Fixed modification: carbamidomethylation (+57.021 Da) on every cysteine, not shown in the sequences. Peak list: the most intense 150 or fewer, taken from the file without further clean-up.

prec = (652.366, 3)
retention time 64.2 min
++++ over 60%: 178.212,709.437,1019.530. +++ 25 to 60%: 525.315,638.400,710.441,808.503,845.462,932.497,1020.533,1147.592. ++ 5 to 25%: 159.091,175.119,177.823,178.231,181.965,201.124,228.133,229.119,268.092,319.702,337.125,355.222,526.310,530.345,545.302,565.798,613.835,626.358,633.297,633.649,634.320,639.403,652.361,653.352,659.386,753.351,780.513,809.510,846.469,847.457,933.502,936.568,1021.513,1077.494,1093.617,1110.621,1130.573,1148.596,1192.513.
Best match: RGPTLIAVQSSWELK[GG]R, 0.99
Modified residues: a diglycine remnant of ubiquitin on K15
Calculated monoisotopic mass: 1954.0748 Da
Bond coverage: 10 of 15
Organism: Homo sapiens
Labelled peaks:
imm(W): 159.091
y1: 175.119
VQ internal: 228.133
b6²⁺: 319.702
b7²⁺: 355.222
b5: 525.315
y3: 530.345
b6: 638.400
b6 13C: 639.403
y4: 659.386
b7: 709.437
b7 13C: 710.441
a8: 780.513
b8: 808.503
b8 13C: 809.510
y5: 845.462
y5 13C: 846.469
y6: 932.497
y6 13C: 933.502
b9: 936.568
y7: 1019.530
y7 13C: 1020.533
b11: 1110.621
y8: 1147.592
y8 13C: 1148.596

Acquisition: The sample originates from Homo sapiens. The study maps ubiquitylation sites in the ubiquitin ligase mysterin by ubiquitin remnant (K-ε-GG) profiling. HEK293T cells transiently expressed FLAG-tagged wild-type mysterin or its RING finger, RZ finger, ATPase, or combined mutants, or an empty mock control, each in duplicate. Sample details: strain: HEK293T; material: cells; genotype: mysterin RZ finger mutant (H4509A) overexpression; extract: K-ε-GG ubiquitin remnant peptide enrichment. Proteolysis: trypsin. Instrument and fragmentation method: Orbitrap Fusion Lumos, HCD.